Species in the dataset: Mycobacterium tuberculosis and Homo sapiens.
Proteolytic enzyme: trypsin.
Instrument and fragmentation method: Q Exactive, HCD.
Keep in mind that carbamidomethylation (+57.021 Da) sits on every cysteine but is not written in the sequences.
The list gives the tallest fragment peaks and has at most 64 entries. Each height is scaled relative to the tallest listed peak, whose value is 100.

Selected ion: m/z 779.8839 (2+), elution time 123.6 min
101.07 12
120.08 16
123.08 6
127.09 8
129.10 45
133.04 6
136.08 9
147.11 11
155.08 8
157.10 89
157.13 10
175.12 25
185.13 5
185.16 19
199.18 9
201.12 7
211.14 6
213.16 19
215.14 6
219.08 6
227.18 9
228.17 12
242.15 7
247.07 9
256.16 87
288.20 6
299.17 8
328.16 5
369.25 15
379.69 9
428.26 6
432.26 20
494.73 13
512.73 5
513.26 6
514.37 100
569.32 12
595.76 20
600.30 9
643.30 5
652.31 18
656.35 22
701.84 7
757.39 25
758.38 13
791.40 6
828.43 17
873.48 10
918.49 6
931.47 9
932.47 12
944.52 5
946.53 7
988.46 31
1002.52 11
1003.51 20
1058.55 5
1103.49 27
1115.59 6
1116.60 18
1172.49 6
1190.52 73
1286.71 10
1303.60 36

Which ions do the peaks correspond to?
175.12 (y(1)), 288.20 (y(2)), 432.26 (y(4)), 569.32 (y(5)), 656.35 (y(6)), 757.39 (y(7)), 828.43 (y(8)), 988.46 (y(9)), 494.73 (y(9) 2+), 1103.49 (y(10)), 1190.52 (y(11)), 595.76 (y(11) 2+), 1303.60 (y(12)), 652.31 (y(12) 2+), 701.84 (y(13) 2+), 157.10 (b(1)), 256.16 (b(2)), 369.25 (b(3)), 643.30 (y(12)-H2O 2+), 129.10 (a(1)), 228.17 (a(2)), 185.16 (internal-VL-CO), 201.12 (internal-LS), 213.16 (internal-VL), 133.04 (C(cam) immonium)

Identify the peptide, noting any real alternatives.
[+43.0058]-LVLSDCATSHGSLR (high)

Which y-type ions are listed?
y1, y2, y4, y5, y6, y7, y8, y9, y10, y11, y12 and y13.

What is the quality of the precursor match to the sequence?
The deviation from the calculated m/z of 779.8857 is -2.4 ppm.